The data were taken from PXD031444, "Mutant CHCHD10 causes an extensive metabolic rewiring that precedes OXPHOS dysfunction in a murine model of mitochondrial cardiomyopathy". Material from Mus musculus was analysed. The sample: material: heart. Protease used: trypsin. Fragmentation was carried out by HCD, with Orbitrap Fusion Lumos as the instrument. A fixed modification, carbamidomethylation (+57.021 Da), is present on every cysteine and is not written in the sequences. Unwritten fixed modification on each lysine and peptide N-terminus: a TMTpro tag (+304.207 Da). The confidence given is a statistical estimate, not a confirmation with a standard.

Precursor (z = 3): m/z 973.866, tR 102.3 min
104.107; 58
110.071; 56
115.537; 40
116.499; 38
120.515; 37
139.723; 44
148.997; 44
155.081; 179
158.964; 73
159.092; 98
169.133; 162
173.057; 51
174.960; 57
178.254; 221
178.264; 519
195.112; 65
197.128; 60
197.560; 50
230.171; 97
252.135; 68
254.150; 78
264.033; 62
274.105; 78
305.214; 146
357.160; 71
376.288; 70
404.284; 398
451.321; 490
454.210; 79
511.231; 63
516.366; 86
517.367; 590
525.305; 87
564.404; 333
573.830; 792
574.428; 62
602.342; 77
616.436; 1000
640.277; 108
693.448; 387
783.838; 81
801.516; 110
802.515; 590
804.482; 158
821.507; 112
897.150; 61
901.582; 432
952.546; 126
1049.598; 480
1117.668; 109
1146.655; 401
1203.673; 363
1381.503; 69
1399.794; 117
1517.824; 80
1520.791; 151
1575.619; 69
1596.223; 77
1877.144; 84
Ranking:
#1 VLVWVTDGGSSDPVGPPMQELK [99%]
Modifications: only the fixed ones
Chemical formula: C119[13C]14H213N27[15N]4O39S
Theoretical neutral mass: 2918.5709 Da
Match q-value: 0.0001
Protein: von Willebrand factor A domain-containing protein 1 (Vwa1, Q8R2Z5)
Residues: 138-159
Species: Mus musculus
Order not fixed by the main ion series: T6-D7, G8-D12, P13-V14
Labelled peaks:
451.32 y1
564.40 y2
693.45 y3
821.51 y4
952.55 y5
1049.60 y6
525.31 y6 2+
1146.66 y7
573.83 y7 2+
1203.67 y8
602.34 y8 2+
1399.79 y10
404.28 b1
517.37 b2
616.44 b3
802.52 b4
901.58 b5
1117.67 b7
1520.79 b12
804.48 y4-NH3
376.29 a1
155.08 int GP
169.13 int PV-CO
173.06 int DG
195.11 int PP
197.13 int PV
252.14 int GPP
254.15 int PVG
274.11 int TDG
357.16 int PMQ
454.21 int PPMQ
159.09 immonium W
305.21 intact tag